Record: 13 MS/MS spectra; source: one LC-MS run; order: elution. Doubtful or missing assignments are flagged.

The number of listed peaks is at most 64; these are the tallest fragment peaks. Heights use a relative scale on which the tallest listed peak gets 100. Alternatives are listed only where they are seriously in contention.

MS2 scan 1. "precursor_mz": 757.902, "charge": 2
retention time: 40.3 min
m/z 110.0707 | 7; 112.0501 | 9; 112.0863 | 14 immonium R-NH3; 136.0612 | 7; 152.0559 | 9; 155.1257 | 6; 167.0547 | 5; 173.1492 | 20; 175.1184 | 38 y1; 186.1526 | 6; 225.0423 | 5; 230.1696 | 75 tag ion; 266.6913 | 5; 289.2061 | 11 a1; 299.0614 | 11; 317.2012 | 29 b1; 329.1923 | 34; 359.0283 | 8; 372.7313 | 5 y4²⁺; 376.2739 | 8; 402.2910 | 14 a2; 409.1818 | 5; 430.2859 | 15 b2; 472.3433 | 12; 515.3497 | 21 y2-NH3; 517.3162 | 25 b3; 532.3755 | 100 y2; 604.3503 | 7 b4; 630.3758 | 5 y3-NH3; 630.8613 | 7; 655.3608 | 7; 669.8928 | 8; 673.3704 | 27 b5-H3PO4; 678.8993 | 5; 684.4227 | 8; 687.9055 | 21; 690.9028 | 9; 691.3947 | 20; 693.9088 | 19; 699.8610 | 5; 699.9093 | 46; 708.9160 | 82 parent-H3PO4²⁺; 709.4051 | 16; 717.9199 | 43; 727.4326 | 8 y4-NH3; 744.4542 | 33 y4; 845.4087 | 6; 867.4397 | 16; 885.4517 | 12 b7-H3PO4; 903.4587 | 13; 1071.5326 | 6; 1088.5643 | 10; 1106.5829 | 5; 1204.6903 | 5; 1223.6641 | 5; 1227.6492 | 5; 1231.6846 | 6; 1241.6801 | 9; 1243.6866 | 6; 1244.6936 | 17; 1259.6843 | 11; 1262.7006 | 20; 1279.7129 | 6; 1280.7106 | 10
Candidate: (+229.16)-SLSSS(+79.97)PDK(+229.16)R (98%)
Modifications: a TMT 6/10/11-plex tag on the N-terminus, phosphorylation on S5 and a TMT 6/10/11-plex tag on K8; Elemental formula: C55[13C]8H110N15[15N]2O23P; Cleavages seen: 7 of 8

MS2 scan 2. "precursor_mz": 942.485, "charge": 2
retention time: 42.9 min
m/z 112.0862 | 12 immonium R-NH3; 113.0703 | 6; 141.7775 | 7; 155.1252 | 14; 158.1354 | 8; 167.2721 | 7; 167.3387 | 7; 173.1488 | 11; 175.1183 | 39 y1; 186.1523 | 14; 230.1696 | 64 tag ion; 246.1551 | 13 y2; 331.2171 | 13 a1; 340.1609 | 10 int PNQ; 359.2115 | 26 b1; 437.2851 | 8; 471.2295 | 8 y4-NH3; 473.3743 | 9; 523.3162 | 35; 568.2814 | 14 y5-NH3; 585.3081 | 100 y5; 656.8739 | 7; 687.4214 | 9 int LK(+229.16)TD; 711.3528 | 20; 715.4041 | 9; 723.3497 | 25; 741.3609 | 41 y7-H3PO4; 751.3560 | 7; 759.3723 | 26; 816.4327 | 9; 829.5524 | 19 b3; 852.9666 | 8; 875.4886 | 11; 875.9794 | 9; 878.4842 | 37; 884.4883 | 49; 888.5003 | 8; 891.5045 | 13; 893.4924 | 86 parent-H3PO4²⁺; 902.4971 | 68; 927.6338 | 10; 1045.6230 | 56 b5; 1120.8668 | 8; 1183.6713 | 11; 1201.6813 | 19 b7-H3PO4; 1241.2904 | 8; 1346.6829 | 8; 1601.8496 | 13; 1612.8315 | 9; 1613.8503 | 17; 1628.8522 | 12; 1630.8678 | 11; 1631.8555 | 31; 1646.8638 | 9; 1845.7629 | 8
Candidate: (+229.16)-ELK(+229.16)TDSS(+79.97)PNQAR (98%)
Modifications: a TMT 6/10/11-plex tag on the N-terminus, a TMT 6/10/11-plex tag on K3 and phosphorylation on S7; Elemental formula: C70[13C]8H133N20[15N]2O29P; Cleavages seen: 6 of 11

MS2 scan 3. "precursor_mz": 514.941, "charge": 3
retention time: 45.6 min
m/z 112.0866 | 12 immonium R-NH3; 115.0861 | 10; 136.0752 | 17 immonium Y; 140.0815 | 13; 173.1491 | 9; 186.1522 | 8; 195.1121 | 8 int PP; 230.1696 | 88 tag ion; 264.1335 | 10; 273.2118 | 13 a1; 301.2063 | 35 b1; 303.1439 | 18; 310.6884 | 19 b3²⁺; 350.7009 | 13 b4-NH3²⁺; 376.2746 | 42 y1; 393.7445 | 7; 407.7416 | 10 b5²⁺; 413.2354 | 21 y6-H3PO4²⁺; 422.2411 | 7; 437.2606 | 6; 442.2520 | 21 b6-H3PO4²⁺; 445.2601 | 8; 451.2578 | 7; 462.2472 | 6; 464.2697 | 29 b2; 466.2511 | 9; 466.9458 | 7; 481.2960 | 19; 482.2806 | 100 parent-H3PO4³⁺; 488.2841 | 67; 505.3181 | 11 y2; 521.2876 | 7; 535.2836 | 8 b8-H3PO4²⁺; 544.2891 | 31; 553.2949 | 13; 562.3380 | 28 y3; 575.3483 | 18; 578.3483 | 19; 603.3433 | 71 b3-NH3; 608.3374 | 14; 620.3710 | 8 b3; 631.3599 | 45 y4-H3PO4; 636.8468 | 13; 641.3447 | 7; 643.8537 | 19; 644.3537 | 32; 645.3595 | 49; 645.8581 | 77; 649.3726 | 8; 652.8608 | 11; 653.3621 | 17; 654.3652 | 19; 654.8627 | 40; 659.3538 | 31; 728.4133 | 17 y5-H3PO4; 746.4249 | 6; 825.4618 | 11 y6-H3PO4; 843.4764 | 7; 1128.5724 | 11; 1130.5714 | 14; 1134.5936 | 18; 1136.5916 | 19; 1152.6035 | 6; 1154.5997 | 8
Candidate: (+229.16)-AYRPPS(+79.97)GEK(+229.16) (99%)
Modifications: a TMT 6/10/11-plex tag on the N-terminus, phosphorylation on S6 and a TMT 6/10/11-plex tag on K9; Elemental formula: C60[13C]8H110N15[15N]2O21P; Cleavages seen: 7 of 8

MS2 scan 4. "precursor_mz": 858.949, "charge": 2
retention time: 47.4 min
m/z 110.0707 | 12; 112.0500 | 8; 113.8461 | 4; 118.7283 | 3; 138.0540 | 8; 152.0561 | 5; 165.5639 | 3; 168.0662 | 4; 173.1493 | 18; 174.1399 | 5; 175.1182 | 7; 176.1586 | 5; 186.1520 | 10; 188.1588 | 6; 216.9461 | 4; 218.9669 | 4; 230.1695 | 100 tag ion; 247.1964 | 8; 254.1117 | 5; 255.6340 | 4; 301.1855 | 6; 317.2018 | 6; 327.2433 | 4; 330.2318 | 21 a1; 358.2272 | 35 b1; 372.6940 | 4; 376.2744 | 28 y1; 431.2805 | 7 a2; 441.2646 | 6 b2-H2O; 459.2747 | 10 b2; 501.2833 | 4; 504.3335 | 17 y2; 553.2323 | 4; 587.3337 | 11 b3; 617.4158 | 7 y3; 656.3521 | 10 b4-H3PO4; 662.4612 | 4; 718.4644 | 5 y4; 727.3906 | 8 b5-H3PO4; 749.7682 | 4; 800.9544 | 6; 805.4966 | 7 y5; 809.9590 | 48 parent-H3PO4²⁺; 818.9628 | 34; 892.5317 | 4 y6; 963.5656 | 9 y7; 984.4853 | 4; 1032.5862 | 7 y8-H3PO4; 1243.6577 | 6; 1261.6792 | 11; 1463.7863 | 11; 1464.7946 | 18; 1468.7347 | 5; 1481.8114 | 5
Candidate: (+229.16)-QTQS(+79.97)ASSTLQK(+229.16) (99%)
Modifications: a TMT 6/10/11-plex tag on the N-terminus, phosphorylation on S4 and a TMT 6/10/11-plex tag on K11; Elemental formula: C63[13C]8H124N17[15N]2O27P; Cleavages seen: 10 of 10

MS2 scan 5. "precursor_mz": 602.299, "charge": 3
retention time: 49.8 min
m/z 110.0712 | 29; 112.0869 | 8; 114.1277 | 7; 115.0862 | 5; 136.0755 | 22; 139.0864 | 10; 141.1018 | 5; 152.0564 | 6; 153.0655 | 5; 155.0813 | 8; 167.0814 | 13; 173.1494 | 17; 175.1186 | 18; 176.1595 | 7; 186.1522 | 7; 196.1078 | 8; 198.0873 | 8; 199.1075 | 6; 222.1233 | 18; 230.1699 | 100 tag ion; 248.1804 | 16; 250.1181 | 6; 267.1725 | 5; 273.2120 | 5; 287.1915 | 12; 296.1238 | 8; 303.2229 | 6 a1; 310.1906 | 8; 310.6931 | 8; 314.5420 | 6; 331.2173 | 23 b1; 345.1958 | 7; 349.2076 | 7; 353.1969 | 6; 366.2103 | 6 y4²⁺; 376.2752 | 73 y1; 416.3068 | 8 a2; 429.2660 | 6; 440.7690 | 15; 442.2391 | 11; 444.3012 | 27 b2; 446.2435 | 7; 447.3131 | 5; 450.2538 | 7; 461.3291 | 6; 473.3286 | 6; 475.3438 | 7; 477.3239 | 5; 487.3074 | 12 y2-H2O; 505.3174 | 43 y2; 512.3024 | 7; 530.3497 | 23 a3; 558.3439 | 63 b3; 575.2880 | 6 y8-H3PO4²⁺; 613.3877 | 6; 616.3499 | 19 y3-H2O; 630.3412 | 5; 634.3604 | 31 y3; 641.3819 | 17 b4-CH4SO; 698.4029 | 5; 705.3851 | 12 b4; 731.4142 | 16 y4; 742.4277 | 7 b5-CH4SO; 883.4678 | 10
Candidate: (+229.16)-TLNM(+15.99)TTS(+79.97)PEEK(+229.16) (60%) or (+229.16)-TLNM(+15.99)T(+79.97)TSPEEK(+229.16) (25%) or (+229.16)-TLNM(+15.99)TT(+79.97)SPEEK(+229.16) (15%)
The doubt is over which residue is modified.

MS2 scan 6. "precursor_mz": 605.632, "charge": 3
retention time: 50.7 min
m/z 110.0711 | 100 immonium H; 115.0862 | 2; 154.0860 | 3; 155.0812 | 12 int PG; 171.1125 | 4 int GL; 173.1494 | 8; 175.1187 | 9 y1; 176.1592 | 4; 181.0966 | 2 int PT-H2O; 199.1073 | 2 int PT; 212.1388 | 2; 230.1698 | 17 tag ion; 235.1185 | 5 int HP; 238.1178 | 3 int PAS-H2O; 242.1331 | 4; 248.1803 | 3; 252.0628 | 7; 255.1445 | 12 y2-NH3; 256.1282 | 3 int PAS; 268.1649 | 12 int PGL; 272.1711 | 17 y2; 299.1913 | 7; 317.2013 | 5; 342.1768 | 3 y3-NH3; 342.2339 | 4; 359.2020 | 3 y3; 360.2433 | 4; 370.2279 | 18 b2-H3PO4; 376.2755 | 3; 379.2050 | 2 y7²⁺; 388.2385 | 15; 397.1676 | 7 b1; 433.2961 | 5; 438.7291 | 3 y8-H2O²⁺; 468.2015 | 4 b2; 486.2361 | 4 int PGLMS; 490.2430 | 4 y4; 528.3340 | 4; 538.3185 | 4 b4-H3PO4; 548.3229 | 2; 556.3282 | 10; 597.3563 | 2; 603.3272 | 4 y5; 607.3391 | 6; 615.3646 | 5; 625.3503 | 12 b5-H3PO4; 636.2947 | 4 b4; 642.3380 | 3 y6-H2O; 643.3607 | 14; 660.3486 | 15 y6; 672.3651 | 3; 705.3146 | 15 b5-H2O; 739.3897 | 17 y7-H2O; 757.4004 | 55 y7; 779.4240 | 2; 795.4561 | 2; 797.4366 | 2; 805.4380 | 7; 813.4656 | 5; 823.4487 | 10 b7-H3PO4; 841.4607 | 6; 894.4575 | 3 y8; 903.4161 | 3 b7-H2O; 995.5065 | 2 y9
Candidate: (+229.16)-S(+79.97)APASPTHPGLMSPR (65%) or (+229.16)-SAPAS(+79.97)PTHPGLMSPR (25%) or (+229.16)-SAPASPT(+79.97)HPGLMSPR (5%)
The doubt is over which residue is modified.

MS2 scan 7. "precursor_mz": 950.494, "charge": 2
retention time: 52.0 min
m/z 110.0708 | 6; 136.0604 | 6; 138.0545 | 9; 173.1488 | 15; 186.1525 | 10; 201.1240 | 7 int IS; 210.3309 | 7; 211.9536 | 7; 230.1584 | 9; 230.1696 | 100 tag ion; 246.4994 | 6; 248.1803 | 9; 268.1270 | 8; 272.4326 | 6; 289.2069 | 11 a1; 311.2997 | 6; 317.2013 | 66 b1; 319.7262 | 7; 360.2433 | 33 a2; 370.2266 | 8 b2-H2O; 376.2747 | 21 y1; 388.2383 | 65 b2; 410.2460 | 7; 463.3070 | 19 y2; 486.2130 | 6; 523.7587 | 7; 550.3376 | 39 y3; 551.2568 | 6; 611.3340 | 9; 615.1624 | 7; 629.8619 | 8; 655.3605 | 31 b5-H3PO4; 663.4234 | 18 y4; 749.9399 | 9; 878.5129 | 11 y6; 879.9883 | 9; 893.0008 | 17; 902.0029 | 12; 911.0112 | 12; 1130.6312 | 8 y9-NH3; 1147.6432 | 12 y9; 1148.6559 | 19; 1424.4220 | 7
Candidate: (+229.16)-SAPTS(+79.97)PTATNISSK(+229.16) (80%) or (+229.16)-SAPT(+79.97)SPTATNISSK(+229.16) (20%)
The doubt is over which residue is modified.

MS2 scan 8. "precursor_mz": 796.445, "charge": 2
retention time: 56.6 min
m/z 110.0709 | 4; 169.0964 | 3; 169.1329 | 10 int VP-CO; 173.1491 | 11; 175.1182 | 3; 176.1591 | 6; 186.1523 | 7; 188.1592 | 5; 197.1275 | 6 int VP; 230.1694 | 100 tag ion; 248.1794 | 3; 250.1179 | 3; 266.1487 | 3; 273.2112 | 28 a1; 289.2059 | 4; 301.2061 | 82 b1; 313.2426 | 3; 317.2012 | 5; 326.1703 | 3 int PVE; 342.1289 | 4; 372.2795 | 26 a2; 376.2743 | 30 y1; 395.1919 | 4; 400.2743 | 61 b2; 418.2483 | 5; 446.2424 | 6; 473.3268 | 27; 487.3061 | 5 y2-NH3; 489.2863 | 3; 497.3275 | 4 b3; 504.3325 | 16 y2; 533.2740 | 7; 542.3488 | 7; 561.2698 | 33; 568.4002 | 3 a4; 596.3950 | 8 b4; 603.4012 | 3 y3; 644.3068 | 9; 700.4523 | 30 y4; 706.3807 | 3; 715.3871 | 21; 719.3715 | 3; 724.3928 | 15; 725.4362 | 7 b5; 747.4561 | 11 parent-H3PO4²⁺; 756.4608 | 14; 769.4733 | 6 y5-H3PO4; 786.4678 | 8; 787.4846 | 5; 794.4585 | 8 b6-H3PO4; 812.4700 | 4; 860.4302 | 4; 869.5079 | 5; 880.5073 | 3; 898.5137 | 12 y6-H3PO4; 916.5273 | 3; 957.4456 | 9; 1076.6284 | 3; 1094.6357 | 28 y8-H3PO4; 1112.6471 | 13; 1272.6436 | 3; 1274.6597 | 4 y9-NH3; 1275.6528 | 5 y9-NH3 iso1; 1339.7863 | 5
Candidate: (+229.16)-AVPVES(+79.97)PVQK(+229.16) (99%)
Modifications: a TMT 6/10/11-plex tag on the N-terminus, phosphorylation on S6 and a TMT 6/10/11-plex tag on K10; Elemental formula: C63[13C]8H121N14[15N]2O22P; Cleavages seen: 9 of 9

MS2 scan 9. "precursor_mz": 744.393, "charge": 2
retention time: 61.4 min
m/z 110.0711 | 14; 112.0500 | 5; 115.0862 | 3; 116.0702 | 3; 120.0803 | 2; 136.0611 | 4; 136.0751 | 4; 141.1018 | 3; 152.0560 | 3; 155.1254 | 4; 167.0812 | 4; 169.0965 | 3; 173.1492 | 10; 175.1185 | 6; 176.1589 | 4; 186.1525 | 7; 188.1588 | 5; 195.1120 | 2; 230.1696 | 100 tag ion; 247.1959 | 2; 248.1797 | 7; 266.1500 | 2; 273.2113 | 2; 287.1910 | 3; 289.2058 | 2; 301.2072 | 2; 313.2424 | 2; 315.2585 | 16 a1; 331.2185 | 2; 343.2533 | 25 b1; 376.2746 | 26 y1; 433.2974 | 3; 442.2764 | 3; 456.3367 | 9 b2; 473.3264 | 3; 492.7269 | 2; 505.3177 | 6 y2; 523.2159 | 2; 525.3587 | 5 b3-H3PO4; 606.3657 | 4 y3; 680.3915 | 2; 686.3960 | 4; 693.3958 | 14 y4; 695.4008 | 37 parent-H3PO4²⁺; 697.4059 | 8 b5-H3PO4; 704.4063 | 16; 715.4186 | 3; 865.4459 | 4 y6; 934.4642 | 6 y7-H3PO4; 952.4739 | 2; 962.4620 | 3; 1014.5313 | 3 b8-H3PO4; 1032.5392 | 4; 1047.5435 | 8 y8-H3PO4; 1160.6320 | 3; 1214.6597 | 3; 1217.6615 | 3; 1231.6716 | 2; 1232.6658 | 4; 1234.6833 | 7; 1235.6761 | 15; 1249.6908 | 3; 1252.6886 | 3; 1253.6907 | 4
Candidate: (+229.16)-LLS(+79.97)GDSTEK(+229.16) (99%)
Modifications: a TMT 6/10/11-plex tag on the N-terminus, phosphorylation on S3 and a TMT 6/10/11-plex tag on K9; Elemental formula: C55[13C]8H109N12[15N]2O24P; Cleavages seen: 7 of 8

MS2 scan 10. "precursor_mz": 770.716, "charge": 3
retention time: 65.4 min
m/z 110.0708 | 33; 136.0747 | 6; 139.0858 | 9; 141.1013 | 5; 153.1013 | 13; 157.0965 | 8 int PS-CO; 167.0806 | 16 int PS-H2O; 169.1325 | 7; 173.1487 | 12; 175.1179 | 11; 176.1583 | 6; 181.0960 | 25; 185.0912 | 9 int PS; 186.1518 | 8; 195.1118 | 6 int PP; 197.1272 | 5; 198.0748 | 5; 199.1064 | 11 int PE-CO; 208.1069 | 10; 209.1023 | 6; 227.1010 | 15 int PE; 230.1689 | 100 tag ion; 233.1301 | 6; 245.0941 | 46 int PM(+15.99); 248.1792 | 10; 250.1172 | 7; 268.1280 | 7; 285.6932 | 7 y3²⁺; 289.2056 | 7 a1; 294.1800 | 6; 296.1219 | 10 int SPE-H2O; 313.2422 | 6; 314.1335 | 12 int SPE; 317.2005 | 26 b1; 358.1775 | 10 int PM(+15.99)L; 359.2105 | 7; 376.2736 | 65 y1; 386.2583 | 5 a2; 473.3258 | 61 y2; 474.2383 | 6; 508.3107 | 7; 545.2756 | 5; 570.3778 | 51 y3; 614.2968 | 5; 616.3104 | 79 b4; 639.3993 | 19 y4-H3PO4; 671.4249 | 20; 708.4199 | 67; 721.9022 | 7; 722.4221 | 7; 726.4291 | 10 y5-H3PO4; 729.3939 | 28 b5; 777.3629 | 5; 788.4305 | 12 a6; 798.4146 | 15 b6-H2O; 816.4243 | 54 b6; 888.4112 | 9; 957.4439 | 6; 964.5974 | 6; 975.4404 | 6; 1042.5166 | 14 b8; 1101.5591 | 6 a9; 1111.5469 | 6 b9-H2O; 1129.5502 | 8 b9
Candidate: (+229.16)-SPSDLSPESPM(+15.99)LSS(+79.97)PPK(+229.16) (95%)
Modifications: a TMT 6/10/11-plex tag on the N-terminus, oxidation on M11, phosphorylation on S14 and a TMT 6/10/11-plex tag on K17; Elemental formula: C91[13C]8H163N20[15N]2O36PS; Cleavages seen: 9 of 16

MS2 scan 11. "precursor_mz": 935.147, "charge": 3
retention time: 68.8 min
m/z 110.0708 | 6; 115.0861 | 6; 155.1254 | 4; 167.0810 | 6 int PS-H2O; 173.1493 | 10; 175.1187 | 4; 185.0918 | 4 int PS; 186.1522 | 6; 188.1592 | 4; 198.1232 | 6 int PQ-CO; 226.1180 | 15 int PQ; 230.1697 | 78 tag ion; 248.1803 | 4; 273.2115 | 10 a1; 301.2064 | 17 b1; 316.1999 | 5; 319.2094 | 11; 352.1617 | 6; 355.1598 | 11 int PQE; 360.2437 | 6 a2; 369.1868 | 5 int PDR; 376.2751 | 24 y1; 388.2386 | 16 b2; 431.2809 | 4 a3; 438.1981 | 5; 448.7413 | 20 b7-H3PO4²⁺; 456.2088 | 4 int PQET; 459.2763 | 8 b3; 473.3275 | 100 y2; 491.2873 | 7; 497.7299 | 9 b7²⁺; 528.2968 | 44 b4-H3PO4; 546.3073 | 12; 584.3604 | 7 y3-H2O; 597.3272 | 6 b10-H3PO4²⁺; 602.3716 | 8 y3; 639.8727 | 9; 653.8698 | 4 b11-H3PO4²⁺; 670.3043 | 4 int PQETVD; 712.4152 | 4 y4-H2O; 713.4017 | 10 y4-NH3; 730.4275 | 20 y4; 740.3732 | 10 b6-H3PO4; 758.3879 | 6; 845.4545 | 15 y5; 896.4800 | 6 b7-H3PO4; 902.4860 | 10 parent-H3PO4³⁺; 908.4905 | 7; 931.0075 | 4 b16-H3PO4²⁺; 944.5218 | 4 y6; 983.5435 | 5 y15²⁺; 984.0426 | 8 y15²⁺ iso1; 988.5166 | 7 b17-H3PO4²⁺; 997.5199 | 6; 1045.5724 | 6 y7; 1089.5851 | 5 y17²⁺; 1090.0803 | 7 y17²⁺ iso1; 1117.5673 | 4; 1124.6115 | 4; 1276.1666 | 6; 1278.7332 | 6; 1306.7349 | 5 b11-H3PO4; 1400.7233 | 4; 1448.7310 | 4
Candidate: (+229.16)-ASAS(+79.97)PDRIPSLPQETVDQEPK(+229.16) (99%)
Modifications: a TMT 6/10/11-plex tag on the N-terminus, phosphorylation on S4 and a TMT 6/10/11-plex tag on K21; Elemental formula: C112[13C]8H198N29[15N]2O43P; Cleavages seen: 13 of 20

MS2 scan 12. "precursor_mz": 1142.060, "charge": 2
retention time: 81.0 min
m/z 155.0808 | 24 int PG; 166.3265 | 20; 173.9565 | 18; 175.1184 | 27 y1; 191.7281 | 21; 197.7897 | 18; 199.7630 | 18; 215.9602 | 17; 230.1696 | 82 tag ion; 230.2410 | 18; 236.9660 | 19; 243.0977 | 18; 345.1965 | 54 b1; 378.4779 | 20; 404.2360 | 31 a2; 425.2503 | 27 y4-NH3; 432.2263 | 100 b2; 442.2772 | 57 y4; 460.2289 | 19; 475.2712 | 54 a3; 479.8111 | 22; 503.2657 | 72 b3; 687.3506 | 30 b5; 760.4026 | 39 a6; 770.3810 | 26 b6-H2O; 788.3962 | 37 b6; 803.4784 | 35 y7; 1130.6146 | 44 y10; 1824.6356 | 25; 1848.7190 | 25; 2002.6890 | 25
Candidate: (+229.16)-DSAPSTPTS(+79.97)PTEFLTPGLR (85%) or (+229.16)-DSAPSTPT(+79.97)SPTEFLTPGLR (15%)
The doubt is over which residue is modified.
Modifications: a TMT 6/10/11-plex tag on the N-terminus and phosphorylation on S9; Elemental formula: C94[13C]4H157N23[15N]O36P; Cleavages seen: 9 of 18

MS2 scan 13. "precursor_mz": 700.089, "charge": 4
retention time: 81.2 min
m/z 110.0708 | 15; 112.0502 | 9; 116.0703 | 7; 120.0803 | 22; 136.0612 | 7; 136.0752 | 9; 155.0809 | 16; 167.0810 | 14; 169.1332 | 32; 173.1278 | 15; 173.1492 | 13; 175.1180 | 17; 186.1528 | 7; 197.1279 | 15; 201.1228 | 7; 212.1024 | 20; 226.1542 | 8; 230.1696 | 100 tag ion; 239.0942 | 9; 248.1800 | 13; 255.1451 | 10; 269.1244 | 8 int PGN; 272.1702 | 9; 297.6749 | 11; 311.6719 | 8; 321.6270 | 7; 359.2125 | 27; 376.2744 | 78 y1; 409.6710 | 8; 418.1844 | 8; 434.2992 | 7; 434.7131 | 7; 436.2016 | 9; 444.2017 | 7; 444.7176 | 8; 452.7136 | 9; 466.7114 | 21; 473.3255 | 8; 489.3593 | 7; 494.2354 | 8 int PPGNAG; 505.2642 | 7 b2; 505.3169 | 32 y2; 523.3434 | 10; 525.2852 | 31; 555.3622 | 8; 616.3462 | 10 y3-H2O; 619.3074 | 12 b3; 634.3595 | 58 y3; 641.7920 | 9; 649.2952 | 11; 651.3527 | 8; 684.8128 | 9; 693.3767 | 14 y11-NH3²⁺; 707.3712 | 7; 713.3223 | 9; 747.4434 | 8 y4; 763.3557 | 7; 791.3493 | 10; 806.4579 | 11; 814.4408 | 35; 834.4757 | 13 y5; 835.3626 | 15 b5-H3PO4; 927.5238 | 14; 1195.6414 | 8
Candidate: (+229.16)-QM(+15.99)NM(+15.99)S(+79.97)PPPGNAGPVIMSIEEK(+229.16) (90%)
Modifications: a TMT 6/10/11-plex tag on the N-terminus, oxidation on M2, oxidation on M4, phosphorylation on S5 and a TMT 6/10/11-plex tag on K21; Elemental formula: C110[13C]8H196N27[15N]2O40PS3; Cleavages seen: 7 of 20

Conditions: The sample was sourced from Homo sapiens. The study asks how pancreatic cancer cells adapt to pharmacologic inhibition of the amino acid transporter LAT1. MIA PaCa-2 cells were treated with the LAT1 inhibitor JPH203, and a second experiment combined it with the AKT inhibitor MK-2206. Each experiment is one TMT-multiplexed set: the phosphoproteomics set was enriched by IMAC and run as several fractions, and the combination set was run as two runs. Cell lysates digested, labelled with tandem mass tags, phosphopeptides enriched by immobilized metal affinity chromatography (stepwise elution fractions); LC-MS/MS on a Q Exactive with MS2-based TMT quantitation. Proteolysis was carried out with trypsin. Recorded on Q Exactive.